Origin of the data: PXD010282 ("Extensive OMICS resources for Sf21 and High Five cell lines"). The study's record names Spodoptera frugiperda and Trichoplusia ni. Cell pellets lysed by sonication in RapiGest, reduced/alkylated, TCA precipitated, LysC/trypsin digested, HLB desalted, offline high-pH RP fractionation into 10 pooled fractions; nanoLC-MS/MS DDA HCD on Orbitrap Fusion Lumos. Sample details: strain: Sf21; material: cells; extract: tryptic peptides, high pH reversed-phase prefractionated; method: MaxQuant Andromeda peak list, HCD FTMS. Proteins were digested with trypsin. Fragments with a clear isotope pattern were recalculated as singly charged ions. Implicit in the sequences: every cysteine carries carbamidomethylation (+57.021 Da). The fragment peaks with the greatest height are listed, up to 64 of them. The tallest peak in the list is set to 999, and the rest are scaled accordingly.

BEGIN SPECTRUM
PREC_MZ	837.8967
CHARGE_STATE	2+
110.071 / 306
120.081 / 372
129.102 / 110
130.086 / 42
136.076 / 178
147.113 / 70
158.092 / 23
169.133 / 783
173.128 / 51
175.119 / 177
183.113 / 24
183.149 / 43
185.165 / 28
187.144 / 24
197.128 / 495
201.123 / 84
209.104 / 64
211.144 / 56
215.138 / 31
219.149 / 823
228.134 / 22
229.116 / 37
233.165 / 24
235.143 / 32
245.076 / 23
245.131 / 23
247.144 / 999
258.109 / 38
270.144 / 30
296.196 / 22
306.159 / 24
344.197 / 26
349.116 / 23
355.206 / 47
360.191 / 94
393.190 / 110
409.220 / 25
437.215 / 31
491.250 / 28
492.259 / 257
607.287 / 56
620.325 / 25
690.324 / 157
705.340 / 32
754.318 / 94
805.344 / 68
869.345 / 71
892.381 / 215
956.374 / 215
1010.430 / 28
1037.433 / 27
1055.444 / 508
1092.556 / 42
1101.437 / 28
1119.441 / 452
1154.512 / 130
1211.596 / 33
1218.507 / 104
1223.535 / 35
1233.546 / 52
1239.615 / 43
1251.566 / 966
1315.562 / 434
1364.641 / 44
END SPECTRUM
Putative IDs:
* VFIPVYSDM(ox)DVSMR: 99%
Explained intensity: 83%
Peptide ends: one end was not made by the enzyme
What each peak is: 120.081 (imm F), 136.076 (imm Y), 158.092 (y1-NH3), 169.133 (int. PV-CO), 175.119 (y1), 183.149 (int. IP-CO), 197.128 (int. PV), 211.144 (int. IP), 219.149 (a2), 247.144 (b2), 306.159 (y2), 360.191 (int. PVY), 393.190 (y3), 492.259 (y4), 607.287 (y5), 690.324 (y6-CH4SO), 754.318 (y6), 805.344 (y7-CH4SO), 869.345 (y7), 892.381 (y8-CH4SO), 956.374 (y8), 1055.444 (y9-CH4SO), 1101.437 (y9-H2O), 1119.441 (y9), 1154.512 (y10-CH4SO), 1218.507 (y10), 1251.566 (y11-CH4SO), 1315.562 (y11), 1364.641 (y12-CH4SO)